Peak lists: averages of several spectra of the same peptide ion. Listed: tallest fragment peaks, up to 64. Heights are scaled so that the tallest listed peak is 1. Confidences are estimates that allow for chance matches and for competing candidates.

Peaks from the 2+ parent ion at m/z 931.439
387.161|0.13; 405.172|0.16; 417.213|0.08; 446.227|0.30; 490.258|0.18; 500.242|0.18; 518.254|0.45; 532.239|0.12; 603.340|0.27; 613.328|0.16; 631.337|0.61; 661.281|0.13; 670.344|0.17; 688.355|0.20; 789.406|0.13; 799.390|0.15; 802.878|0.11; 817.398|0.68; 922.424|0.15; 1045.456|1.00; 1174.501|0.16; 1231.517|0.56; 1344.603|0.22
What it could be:
1) EGAFLLGEPTWEDAGGGR, high, 99%
Modified residues: none; Backbone bonds with an ion: 9 of 17; Order not shown by the fragments: E1-A3, P9-W11, A14-R18
Assigned peaks:
* 1045.46 = y10
* 817.40 = b8
* 631.34 = b6
* 1231.52 = y12
* 518.25 = b5
* 603.34 = a6
* 1344.60 = y13
* 688.36 = b7
* 500.24 = b5-H2O
* 490.26 = a5
* 670.34 = b7-H2O
* 613.33 = b6-H2O
* 405.17 = b4
* 1174.50 = y11
* 922.42 = prec-H2O^2
* 799.39 = b8-H2O
* 661.28 = y7
* 789.41 = a8
* 387.16 = b4-H2O
* 532.24 = y6
* 802.88 = y15^2
* 417.21 = y5

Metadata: The biological material was derived from Zea mays. Fragment ions were generated by CID.